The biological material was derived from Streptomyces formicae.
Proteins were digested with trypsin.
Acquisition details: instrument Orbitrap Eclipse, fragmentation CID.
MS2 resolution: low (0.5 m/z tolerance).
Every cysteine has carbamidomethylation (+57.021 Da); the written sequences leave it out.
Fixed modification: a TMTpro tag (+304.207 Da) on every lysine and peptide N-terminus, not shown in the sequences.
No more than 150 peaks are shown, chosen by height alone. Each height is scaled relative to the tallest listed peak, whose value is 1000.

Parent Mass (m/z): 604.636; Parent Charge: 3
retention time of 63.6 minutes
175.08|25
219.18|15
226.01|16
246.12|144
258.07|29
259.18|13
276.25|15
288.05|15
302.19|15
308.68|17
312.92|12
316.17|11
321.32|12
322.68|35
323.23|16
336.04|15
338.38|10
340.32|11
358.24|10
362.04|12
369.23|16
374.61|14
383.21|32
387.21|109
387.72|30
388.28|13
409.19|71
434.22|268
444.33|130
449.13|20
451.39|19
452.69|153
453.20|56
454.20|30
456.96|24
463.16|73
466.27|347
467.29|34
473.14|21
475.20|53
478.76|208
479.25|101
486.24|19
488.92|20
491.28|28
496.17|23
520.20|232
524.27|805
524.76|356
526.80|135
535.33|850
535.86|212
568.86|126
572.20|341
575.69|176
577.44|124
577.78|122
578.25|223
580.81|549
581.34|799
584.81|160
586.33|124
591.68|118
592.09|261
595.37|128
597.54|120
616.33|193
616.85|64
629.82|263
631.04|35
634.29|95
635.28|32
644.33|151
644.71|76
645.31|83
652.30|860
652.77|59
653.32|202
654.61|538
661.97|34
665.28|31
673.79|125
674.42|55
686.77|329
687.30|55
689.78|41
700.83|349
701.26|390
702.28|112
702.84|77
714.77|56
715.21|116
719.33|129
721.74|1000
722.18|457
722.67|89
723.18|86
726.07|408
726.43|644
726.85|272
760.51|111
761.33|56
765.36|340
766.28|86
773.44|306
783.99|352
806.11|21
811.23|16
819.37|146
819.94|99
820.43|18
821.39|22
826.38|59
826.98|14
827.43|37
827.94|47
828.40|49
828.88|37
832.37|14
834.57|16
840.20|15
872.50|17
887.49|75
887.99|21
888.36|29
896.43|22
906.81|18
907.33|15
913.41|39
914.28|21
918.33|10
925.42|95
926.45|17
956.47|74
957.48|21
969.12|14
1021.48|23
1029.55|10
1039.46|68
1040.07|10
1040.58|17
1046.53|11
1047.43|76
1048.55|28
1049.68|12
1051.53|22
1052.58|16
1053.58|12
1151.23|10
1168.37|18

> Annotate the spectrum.
y1 175.08, y2 246.12, y7^2 383.21, y3 409.19, b1 434.22, y8^2 463.16, y4 466.27, y4 M+1 467.29, y9^2 520.20, b6^2 524.27, b7^2 580.81, y5 581.34, y10^2 584.81, b8^2 or a3 616.33, y6-H2O 634.29, b3 644.33, y6 652.30, b9^2 673.79, y12^2 689.78, y7 765.36, y7 M+1 766.28, b4 773.44, b11^2 783.99, b12^2 819.37, b5 887.49, y8 925.42, y8 M+1 926.45, y9-H2O 1021.48, y9 1039.46, b6 1047.43, b6 M+1 1048.55

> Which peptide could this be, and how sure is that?
* EPLENCLADGYAR - secure